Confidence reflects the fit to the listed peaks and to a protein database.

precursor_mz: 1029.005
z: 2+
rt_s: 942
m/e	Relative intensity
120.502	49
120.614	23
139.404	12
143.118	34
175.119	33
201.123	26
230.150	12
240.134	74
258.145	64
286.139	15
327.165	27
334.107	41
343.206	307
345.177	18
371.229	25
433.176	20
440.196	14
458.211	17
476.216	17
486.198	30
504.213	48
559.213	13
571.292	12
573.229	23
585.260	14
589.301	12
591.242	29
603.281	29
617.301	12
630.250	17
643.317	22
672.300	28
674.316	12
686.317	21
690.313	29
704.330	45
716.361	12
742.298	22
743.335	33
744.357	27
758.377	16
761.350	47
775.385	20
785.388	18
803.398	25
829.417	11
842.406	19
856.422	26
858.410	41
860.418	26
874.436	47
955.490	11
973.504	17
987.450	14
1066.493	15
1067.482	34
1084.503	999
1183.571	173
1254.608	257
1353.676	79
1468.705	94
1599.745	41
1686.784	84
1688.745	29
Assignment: LSGISMDVAVPENTGQDPAR
Match confidence: 99%
Other contenders: none found
Modifications: none
Chemical formula: C85H141N25O32S
Calculated monoisotopic mass: 2055.9895 Da
Backbone bonds with an ion: 13 of 19
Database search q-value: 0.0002
Marked peaks: 175.119 (y1) | 201.123 (b2) | 230.150 (a3) | 240.134 (b3-H2O) | 258.145 (b3) | 286.139 (internal DVA) | 334.107 (internal SMD) | 343.206 (y3) | 345.177 (internal SGIS) | 371.229 (b4) | 433.176 (internal SMDV) | 571.292 (b6-H2O) | 589.301 (b6) | 643.317 (y6) | 686.317 (b7-H2O) | 704.330 (b7) | 785.388 (b8-H2O) | 803.398 (b8) | 856.422 (b9-H2O) | 858.410 (y8) | 874.436 (b9) | 955.490 (b10-H2O) | 973.504 (b10) | 987.450 (y9) | 1066.493 (y10-H2O) | 1067.482 (y10-NH3) | 1084.503 (y10) | 1183.571 (y11) | 1254.608 (y12) | 1353.676 (y13) | 1468.705 (y14) | 1686.784 (y16)

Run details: Sample conditions: strain: H9c2. The peptides result from digestion with trypsin. For these spectra the fragmentation method was HCD.